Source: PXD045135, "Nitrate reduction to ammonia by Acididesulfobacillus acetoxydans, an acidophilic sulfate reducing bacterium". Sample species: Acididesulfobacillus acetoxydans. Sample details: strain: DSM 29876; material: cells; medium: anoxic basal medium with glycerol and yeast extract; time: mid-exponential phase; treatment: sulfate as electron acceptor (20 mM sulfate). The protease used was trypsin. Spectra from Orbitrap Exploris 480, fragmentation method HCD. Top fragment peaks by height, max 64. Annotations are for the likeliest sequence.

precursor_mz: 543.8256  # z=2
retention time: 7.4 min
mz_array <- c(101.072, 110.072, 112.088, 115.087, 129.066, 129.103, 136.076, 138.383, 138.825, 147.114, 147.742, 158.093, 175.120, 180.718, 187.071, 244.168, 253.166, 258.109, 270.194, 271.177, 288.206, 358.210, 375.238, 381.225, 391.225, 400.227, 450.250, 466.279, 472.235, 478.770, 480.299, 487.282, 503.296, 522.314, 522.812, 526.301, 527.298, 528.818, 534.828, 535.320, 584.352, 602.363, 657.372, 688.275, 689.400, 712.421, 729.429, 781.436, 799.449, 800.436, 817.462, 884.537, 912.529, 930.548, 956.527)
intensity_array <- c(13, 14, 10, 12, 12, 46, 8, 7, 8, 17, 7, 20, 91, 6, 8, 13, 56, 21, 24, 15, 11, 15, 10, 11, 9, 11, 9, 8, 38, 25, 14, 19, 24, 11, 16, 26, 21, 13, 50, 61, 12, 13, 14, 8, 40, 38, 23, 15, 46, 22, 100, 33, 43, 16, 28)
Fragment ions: 175.120 y1 | 288.206 y2 | 375.238 y3 | 503.296 y4 | 602.363 y5 | 689.400 y6 | 817.462 y7 | 487.282 y8 2+ | 270.194 b2 | 584.352 b5 | 712.421 b6 | 799.449 b7 | 400.227 b7 2+ | 912.529 b8 | 158.093 y1-NH3 | 271.177 y2-NH3 | 358.210 y3-NH3 | 800.436 y7-NH3 | 956.527 y8-NH3 | 478.770 y8-NH3 2+ | 253.166 b2-NH3 | 381.225 b3-NH3 | 781.436 b7-H2O | 391.225 b7-H2O 2+ | 884.537 a8 | 534.828 parent-H2O 2+ | 535.320 parent-NH3 2+ | 101.072 Q immonium | 112.088 R-NH3 immonium
Leading candidate: LRQSVQSLR [99%]
PTMs: none
Formula: C45H83N17O14
Theoretical neutral mass: 1085.6305 Da
Explained intensity: 69%
Source protein: NlpC/P60 family (DEACI_1563, A0A8S0W3F5)
Position in protein: 89-97
Organism: Acididesulfobacillus acetoxydans
Precursor neutral mass: 1085.637 Da
Peptide ends: one end was not made by the enzyme